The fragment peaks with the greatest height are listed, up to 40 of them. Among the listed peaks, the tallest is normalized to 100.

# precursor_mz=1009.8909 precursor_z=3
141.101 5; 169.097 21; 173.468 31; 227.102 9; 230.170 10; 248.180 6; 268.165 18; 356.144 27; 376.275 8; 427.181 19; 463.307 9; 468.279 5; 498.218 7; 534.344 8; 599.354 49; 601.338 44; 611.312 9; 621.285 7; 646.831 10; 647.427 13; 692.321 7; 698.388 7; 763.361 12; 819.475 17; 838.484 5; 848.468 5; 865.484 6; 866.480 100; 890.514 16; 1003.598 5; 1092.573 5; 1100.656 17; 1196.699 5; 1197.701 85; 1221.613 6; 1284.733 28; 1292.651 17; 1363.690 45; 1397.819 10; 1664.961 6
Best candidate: [+229.1629]-ELEPPAPEEAAPAVLSPPIAGDLASK[+229.1629] (confidence 0.99)
PTMs: a TMT 6/10/11-plex tag on the N-terminus and a TMT 6/10/11-plex tag on K26
Precursor error: -2.4 ppm
Explained intensity: 88%
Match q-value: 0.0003
Source protein: EDC4-like protein pdc1 beta-propeller domain-containing protein (CTHT_0007720, G0RYS4)
Protein positions: 453-478
Species: Chaetomium thermophilum
Observed mass: 3026.651 Da
Residues the ladder does not order: E1-E3, P5-A6, P7-E8, P12-V14, G21-D22
Peak annotations: b6 (866.480), y10 (1197.701), y10²⁺ (599.354), b11 (1363.690), b3 (601.338), y11 (1284.733), internal PEE (356.144), internal PA (169.097), internal APEE (427.181), internal PAV (268.165), y6 (819.475), y9 (1100.656), b10 (1292.651), y7 (890.514), y4 (647.427), cleaved tag (230.170), y12 (1397.819), internal EP (227.102), y2 (463.307), y1 (376.275), y3 (534.344), internal PEEAA (498.218), internal PPAPEE (621.285), b4 (698.388), b9 (1221.613), y15 (1664.961), b8 (1092.573), internal PAVLS (468.279), internal PA-CO (141.101), b6-H2O (848.468), y8 (1003.598), a6 (838.484)

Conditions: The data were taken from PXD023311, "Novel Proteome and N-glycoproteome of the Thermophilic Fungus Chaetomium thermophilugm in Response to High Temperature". Derived from Thermochaetoides thermophila. Sample details: strain: CGMCC 3.17990; material: mycelium; medium: CCM medium; time: 3 days growth; temperature: 30, 50 and 55 °C mixed in one TMT set; fraction: 11. The protease used was trypsin. Precursors were fragmented using HCD; instrument: Q Exactive Plus.